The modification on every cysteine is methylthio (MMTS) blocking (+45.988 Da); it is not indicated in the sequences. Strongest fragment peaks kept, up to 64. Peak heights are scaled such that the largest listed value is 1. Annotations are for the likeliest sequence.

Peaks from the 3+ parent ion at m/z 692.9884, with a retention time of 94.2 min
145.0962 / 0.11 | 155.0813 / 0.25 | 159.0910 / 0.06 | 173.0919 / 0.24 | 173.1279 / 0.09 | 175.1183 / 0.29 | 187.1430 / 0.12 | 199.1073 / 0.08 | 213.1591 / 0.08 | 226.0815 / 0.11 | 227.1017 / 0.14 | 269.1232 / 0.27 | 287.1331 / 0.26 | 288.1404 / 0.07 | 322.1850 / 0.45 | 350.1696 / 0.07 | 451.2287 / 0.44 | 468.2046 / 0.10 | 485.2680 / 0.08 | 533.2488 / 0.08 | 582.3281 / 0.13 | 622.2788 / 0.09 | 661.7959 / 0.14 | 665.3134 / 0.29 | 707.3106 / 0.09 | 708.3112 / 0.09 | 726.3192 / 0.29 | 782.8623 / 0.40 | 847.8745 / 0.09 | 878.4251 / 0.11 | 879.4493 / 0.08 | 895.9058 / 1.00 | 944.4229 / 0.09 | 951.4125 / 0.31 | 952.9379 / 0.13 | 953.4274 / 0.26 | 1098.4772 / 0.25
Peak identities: 145.0962 -> a2 | 155.0813 -> b2-H2O | 173.0919 -> b2 | 175.1183 -> y1 | 199.1073 -> int(PE-CO) | 227.1017 -> int(PE) | 269.1232 -> b3-H2O | 287.1331 -> b3 | 322.1850 -> y2 | 451.2287 -> y3 | 533.2488 -> y8^2 | 661.7959 -> y10^2 | 665.3134 -> y5 | 726.3192 -> y11^2 | 782.8623 -> y12^2 | 895.9058 -> y14^2 | 944.4229 -> y15-NH3^2 | 952.9379 -> y15^2
Possible sequences:
#1 ATNPEIEQEERDVDEFR: almost certain, 99%
Elemental formula: C86H133N25O35 | Calculated mass: 2075.9396 Da | Cleavages seen: 10 of 16 | Protein: V-type proton ATPase subunit a, Golgi isoform (STV1, P37296) | Protein positions: 171-187 | Organism: Saccharomyces cerevisiae | Precursor neutral mass: 2075.943 Da

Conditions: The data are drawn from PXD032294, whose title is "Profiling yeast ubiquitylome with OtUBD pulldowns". Derived from Saccharomyces cerevisiae. Sample details: material: whole cell lysate, affinity pulldown eluate; medium: YPD; time: mid-exponential phase. The digesting enzyme was trypsin. Source instrument: Q Exactive.